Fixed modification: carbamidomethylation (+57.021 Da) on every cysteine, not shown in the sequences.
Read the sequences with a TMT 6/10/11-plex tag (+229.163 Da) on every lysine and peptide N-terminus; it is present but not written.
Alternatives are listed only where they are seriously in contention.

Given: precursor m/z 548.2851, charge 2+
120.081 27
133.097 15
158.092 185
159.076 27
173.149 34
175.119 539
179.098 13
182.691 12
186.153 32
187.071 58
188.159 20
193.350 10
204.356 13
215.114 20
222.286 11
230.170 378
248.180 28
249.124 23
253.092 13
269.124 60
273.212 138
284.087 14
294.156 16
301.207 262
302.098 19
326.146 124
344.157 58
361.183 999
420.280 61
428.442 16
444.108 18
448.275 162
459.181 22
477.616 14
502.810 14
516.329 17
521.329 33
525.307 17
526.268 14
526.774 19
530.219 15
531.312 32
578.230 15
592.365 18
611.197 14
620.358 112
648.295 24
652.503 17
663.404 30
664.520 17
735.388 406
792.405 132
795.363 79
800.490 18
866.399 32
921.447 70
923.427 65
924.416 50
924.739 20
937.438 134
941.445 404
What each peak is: y1 +R (175.119) | y3 +GE (361.183) | y6 +TAD (648.295) | y7 +F (795.363) | b1 +A (301.207) | b2 +F (448.275) | b4 +TA (620.358) | b5 +D (735.388) | b6 +G (792.405) | b7 +E (921.447) | y1-NH3 (158.092) | y3-NH3 (344.157) | y4-NH3 (459.181) | y5-NH3 (530.219) | b3-H2O (531.312) | a1 (273.212) | a2 (420.280) | a3 (521.329) | a4 (592.365) | internal-AD-CO (159.076) | internal-AD (187.071) | internal-FT (249.124) | internal-DGE-H2O (284.087) | internal-DGE (302.098) | imm F (120.081) | whole tag (230.170)
Leading candidate: AFTADGER, confident, 99%
Molecular formula: C44[13C]4H75N12[15N]O16 | Theoretical neutral mass: 1094.5559 Da | Error: -0.3 ppm

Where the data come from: The sample is from Homo sapiens. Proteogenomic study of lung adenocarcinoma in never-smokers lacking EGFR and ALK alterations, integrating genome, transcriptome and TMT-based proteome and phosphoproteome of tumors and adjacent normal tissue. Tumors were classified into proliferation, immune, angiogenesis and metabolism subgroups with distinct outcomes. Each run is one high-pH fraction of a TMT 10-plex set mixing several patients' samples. The sample: material: lung tissue; clinical group: never-smoker lung adenocarcinoma without EGFR or ALK alteration; extract: tryptic peptides, high-pH reversed-phase fraction, global proteome; fraction: 5. Proteins were proteolysed with trypsin. Setup: Q Exactive, HCD.